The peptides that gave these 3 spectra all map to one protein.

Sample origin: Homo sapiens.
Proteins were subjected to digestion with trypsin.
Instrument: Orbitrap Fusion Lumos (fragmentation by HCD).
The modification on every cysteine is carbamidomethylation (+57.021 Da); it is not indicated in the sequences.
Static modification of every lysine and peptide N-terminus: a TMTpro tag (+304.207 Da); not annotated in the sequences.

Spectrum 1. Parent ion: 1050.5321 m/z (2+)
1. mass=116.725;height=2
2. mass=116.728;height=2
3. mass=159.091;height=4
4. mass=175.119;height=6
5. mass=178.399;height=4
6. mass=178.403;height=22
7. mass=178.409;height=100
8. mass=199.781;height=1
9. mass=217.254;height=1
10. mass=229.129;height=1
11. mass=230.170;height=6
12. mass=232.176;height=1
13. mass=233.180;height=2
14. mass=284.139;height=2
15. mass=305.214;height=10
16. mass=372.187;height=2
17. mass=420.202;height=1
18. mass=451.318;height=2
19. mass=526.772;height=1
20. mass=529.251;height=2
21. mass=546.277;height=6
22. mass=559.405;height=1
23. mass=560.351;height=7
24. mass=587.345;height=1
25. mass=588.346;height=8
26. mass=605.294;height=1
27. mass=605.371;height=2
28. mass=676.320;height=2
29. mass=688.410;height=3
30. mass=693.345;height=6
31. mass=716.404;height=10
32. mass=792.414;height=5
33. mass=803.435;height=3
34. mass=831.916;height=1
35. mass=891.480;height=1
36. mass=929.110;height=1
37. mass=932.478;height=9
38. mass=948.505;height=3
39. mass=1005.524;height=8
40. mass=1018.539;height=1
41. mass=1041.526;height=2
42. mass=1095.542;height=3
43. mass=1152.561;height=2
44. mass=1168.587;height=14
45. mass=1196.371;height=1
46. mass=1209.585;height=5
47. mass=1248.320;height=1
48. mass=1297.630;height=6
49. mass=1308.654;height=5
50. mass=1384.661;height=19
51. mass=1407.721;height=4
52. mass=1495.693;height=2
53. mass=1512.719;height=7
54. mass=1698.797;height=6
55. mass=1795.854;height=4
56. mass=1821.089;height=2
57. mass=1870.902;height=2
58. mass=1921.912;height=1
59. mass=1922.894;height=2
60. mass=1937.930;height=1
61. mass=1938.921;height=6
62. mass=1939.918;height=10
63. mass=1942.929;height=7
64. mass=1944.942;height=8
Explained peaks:
y1 +R: 175.119
y5: 546.277
y6 +F: 693.345
y7 +V: 792.414
y8 +V: 891.480
y9 +G: 948.505
y10 +G: 1005.524
y11 +Y: 1168.587
y12 +E: 1297.630
y13 +S: 1384.661
y14 +Q: 1512.719
y15 +W: 1698.797
b2 +PW: 588.346
b3 +Q: 716.404
b4 +S: 803.435
b5 +E: 932.478
b6 +Y: 1095.542
b7 +G: 1152.561
b8 +G: 1209.585
b9 +V: 1308.654
b10 +V: 1407.721
y2-NH3: 229.129
y5-NH3: 529.251
y6-NH3: 676.320
y14-NH3: 1495.693
a2: 560.351
a3: 688.410
prec-H2O^2: 1041.526
immonium W: 159.091
whole tag: 305.214
ID: PWQSEYGGVVFGGWAR (firm, 99%)

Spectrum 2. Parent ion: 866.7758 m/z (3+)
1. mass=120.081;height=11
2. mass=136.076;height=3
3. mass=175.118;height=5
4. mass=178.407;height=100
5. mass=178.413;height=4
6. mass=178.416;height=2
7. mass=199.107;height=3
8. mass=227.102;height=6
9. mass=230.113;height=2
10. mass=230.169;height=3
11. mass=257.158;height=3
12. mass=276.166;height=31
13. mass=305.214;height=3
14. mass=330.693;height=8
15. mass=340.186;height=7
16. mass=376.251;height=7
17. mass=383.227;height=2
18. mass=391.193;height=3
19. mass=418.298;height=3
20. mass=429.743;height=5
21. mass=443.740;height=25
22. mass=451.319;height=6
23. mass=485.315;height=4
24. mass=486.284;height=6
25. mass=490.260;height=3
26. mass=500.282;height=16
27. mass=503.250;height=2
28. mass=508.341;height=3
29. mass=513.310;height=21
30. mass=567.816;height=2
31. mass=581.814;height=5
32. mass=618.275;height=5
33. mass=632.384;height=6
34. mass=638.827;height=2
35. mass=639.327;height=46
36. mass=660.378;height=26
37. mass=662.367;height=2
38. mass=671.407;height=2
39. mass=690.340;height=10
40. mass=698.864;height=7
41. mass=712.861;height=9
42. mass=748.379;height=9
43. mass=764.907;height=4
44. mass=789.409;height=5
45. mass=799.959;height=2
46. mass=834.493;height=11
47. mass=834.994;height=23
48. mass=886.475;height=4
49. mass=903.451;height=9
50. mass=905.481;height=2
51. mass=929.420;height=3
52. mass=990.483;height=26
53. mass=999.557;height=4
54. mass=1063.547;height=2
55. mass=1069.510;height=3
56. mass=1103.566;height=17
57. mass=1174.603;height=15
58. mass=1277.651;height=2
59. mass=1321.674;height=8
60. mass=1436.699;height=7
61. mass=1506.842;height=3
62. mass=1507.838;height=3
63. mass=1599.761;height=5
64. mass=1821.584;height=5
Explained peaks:
y1 +R: 175.118
y2 +T: 276.166
y3 +D: 391.193
y4 +V: 490.260
y6 +AE: 690.340
y7 +V: 789.409
y8 +N: 903.451
y9 +S: 990.483
y10 +L: 1103.566
y11 +A: 1174.603
y12 +F: 1321.674
y13 +D: 1436.699
y14 +Y: 1599.761
b1 +A: 376.251
b2 +H: 513.310
b2^2: 257.158
b3 +F: 660.378
b3^2: 330.693
b5 +PE: 886.475
b5^2: 443.740
b6 +L: 999.557
b6^2: 500.282
b7^2 +Y: 581.814
b8 +D: 1277.651
b8^2: 639.327
b9^2 +F: 712.861
b10^2 +A: 748.379
a2: 485.315
a3: 632.384
internal PE-CO: 199.107
internal PE: 227.102
internal PEL: 340.186
internal PELY: 503.250
internal PELYD: 618.275
immonium F: 120.081
immonium Y: 136.076
whole tag: 305.214
ID: AHFPELYDFALSNVAEVDTR (firm, 99%)

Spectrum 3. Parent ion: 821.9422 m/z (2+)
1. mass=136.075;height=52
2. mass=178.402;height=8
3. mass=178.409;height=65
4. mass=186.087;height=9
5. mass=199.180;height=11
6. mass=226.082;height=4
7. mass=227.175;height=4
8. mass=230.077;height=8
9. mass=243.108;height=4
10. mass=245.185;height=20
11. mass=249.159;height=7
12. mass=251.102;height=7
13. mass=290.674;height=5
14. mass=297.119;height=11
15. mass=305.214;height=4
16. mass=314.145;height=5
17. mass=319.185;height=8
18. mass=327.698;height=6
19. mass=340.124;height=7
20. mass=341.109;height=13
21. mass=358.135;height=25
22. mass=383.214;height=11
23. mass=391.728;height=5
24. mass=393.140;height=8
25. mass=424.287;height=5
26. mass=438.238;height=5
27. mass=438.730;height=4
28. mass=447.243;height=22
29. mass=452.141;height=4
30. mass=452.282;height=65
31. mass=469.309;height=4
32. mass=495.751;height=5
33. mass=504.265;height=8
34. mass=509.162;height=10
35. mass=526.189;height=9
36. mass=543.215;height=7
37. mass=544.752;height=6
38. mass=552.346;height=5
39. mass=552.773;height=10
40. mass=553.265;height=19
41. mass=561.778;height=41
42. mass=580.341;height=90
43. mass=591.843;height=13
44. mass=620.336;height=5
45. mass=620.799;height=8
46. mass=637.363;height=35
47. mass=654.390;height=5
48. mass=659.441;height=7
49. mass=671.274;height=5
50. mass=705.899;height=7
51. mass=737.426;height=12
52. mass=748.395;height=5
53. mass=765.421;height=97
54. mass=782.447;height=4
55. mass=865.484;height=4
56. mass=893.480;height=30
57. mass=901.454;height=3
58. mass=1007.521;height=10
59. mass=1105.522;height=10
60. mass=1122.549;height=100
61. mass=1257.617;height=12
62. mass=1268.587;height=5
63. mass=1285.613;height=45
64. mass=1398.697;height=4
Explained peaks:
y2 +LL: 245.185
b1 +F: 452.282
b2 +Q: 580.341
b3 +G: 637.363
b4 +Q: 765.421
b5 +Q: 893.480
b6 +N: 1007.521
b7 +D: 1122.549
b8 +Y: 1285.613
b9 +I: 1398.697
y2-H2O: 227.175
b3-NH3: 620.336
b4-NH3: 748.395
b7-NH3: 1105.522
b8-NH3: 1268.587
a1: 424.287
a2: 552.346
a4: 737.426
a5: 865.484
a8: 1257.617
internal QG: 186.087
internal ND: 230.077
internal QN: 243.108
internal QGQ: 314.145
internal QND: 358.135
internal NDY: 393.140
immonium Y: 136.075
whole tag: 305.214
ID: FQGQQNDYILL (firm, 99%)

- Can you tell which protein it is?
  RNA helicase aquarius (AQR, O60306).

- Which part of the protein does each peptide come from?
  AHFPELYDFALSNVAEVDTR (343-362), PWQSEYGGVVFGGWAR (494-509), FQGQQNDYILL (1263-1273).

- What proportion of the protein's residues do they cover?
  The protein has 1485 residues and they cover 47 of them (3%).